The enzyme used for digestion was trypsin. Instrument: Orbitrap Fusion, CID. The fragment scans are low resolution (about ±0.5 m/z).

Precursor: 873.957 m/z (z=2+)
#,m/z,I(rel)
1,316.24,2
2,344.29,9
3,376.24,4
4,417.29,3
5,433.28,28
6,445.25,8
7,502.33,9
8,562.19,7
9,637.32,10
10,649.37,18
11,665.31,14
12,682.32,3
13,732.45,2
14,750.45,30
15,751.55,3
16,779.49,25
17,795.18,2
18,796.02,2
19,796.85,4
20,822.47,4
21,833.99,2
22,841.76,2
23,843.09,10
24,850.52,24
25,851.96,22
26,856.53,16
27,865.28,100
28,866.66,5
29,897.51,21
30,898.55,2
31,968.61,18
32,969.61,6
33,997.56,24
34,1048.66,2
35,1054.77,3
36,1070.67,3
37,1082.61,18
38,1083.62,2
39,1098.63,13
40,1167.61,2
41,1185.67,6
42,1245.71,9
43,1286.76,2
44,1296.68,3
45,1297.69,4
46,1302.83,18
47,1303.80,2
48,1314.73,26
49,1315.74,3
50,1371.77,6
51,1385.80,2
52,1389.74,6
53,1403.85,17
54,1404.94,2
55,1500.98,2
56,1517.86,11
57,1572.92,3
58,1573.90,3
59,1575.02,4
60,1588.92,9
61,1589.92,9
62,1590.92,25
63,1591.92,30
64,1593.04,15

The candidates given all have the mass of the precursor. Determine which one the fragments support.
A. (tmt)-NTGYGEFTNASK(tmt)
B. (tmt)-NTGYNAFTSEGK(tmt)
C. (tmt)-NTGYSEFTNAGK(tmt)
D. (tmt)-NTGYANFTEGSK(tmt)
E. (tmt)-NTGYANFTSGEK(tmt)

Select B ((tmt)-NTGYNAFTSEGK(tmt)). Tally of matched b and y ions: 10 for A, 22 for B, 13 for C, 16 for D and 18 for E.

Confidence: 0.99
Identified fragments: 376.24 is y1 +K(tmt) | 433.28 is y2 +G | 649.37 is y4 +SE | 750.45 is y5 +T | 897.51 is y6 +F | 968.61 is y7 +A | 1082.61 is y8 +N | 1245.71 is y9 +Y | 1302.83 is y10 +G | 1403.85 is y11 +T | 344.29 is b1 +(tmt)-N | 445.25 is b2 +T | 502.33 is b3 +G | 665.31 is b4 +Y | 779.49 is b5 +N | 850.52 is b6 +A | 997.56 is b7 +F | 1098.63 is b8 +T | 1185.67 is b9 +S | 1314.73 is b10 +E | 1371.77 is b11 +G | 732.45 is y5-18 | 1385.80 is y11-18 | 1167.61 is b9-18 | 1296.68 is b10-18 | 1297.69 is b10-17 | 316.24 is a1 | 417.29 is a2 | 822.47 is a6 | 1070.67 is a8 | 1286.76 is a10 | 865.28 is precursor-18(2+) | 898.55 is y6 isotope | 1083.62 is y8 isotope | 1303.80 is y10 isotope | 1315.74 is b10 isotope | 1404.94 is y11 isotope